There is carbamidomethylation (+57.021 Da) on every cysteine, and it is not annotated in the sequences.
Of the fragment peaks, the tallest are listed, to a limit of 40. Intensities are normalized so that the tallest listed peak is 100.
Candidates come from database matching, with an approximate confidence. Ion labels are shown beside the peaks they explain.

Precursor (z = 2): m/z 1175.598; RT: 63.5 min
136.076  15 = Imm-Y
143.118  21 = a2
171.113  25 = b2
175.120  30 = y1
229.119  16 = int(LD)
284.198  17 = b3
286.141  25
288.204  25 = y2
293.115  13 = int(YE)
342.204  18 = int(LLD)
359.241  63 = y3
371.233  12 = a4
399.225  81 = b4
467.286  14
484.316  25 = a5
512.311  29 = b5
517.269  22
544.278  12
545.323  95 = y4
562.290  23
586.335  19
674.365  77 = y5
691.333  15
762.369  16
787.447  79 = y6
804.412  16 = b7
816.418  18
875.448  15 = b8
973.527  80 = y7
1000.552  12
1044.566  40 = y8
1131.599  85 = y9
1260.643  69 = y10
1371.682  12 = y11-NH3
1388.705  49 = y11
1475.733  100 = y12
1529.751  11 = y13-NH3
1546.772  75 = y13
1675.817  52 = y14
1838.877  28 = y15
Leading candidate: GLLDLYEASQESAWLEWALR
Probability: 99%
PTMs: none
Calculated monoisotopic mass: 2349.1641 Da
Matched intensity: 88%
Backbone bonds with an ion: 18 of 19
Taxon: Homo sapiens
Residues the ladder does not order: G1-L2

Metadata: The sample was taken from Homo sapiens. The digestion used trypsin. Fragmentation was done with HCD.